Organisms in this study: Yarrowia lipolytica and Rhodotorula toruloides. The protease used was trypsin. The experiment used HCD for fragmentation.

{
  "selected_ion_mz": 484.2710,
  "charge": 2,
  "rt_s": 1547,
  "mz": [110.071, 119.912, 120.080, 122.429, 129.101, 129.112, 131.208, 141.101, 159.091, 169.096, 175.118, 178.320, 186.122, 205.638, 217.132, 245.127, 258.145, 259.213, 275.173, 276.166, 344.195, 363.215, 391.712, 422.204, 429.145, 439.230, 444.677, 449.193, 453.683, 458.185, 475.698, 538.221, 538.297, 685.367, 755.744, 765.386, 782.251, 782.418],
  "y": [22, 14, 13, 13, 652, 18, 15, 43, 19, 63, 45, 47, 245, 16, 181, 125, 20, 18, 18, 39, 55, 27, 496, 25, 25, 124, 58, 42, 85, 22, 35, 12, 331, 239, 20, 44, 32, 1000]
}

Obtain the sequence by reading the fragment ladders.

The precursor ion (m/z 484.2710, charge 2+) has a neutral mass of 966.527 Da.

We read the y series from the C-terminus, starting from water plus a proton (19.018):
y1 175.118: +156.100 = R
y2 276.166: +101.048 = T
y3 439.230: +163.064 = Y
y4 538.297: +99.067 = V
y5 685.367: +147.070 = F
y6 782.418: +97.051 = P
From the last y ion to the intact peptide (MH+): 185.12 = a gap that could be G + K

Reading, N- to C-terminus: [185.12]PFVYTR (unresolved stretches are given as masses).

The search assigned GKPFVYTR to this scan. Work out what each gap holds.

- GK: calculated 185.116, observed 185.12
Calculated mass 966.529 Da; observed 966.527 Da.

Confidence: confident
Interpreted peaks: 120.080 is immonium F; 129.112 is immonium R; 169.096 is b(2)-NH3; 175.118 is y(1); 186.122 is b(2); 217.132 is PF-CO internal; 245.127 is PF internal; 276.166 is y(2); 344.195 is PFV internal; 391.712 is y(6)²⁺; 422.204 is y(3)-NH3; 439.230 is y(3); 538.297 is y(4); 685.367 is y(5); 765.386 is y(6)-NH3; 782.418 is y(6)